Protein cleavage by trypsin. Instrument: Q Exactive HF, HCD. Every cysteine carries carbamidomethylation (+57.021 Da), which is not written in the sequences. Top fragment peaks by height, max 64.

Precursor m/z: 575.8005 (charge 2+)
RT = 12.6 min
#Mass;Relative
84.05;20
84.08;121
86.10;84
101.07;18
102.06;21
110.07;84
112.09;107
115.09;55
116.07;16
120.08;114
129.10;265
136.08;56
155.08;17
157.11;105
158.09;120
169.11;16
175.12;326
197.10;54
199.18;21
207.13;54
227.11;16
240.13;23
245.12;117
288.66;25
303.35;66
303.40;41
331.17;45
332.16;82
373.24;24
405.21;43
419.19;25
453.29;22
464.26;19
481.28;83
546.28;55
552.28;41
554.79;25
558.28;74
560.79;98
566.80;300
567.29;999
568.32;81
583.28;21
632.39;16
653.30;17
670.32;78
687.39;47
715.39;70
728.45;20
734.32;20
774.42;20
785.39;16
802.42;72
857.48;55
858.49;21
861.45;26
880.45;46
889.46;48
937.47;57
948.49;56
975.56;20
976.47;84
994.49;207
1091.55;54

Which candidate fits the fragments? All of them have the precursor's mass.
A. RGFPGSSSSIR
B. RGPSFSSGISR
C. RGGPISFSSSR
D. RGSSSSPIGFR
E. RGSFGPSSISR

Which one? C, RGGPISFSSSR.

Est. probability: 99%
Assignments: 175.12 = y1 | 583.28 = y5 | 670.32 = y6 | 880.45 = y8 | 937.47 = y9 | 994.49 = y10 | 481.28 = b5 | 568.32 = b6 | 715.39 = b7 | 802.42 = b8 | 889.46 = b9 | 976.47 = b10 | 157.11 = y1-H2O | 158.09 = y1-NH3 | 245.12 = y2-NH3 | 331.17 = y3-H2O | 332.16 = y3-NH3 | 419.19 = y4-NH3 | 197.10 = b2-NH3 | 464.26 = b5-NH3 | 785.39 = b8-NH3 | 453.29 = a5 | 687.39 = a7 | 774.42 = a8 | 861.45 = a9 | 566.80 = parent-H2O++ | 567.29 = parent-NH3++ | 155.08 = internal GP | 86.10 = imm. L/I | 112.09 = imm. R-NH3 | 120.08 = imm. F